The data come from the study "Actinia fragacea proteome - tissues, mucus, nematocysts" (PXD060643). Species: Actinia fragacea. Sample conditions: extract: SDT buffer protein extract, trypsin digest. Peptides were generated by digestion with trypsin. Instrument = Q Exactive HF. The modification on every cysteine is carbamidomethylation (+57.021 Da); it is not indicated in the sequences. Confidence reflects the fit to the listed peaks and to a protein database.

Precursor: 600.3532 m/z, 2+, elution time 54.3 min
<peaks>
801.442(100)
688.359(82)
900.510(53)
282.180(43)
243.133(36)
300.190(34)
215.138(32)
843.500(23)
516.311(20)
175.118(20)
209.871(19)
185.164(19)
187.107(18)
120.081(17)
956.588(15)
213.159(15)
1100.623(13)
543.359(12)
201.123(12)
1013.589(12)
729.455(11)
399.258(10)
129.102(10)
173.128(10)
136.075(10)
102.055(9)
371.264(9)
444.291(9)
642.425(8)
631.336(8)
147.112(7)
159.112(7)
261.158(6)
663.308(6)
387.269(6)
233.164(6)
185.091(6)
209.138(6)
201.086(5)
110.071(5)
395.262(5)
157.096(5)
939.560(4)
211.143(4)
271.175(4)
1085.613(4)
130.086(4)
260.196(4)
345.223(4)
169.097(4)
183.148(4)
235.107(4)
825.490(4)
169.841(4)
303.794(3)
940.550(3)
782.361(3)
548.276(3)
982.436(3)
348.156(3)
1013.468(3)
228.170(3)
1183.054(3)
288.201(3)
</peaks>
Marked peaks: 175.118 is y1 +R, 288.201 is y2 +L, 387.269 is y3 +V, 516.311 is y4 +E, 631.336 is y5 +D, 688.359 is y6 +G, 801.442 is y7 +L, 900.510 is y8 +V, 1013.589 is y9 +I, 1100.623 is y10 +S, 187.107 is b2 +VS, 300.190 is b3 +I, 399.258 is b4 +V, 271.175 is y2-NH3, 169.097 is b2-H2O, 282.180 is b3-H2O, 159.112 is a2, 371.264 is a4, 173.128 is internal-SI-CO, 185.164 is internal-IV-CO, 201.123 is internal-SI, 213.159 is internal-IV, 102.055 is Imm-E
Call: VSIVLGDEVLR
Confidence: 99%
Molecular formula: C53H94N14O17 | Cleavages seen: 10 of 10 | Residues whose order the peaks leave open: none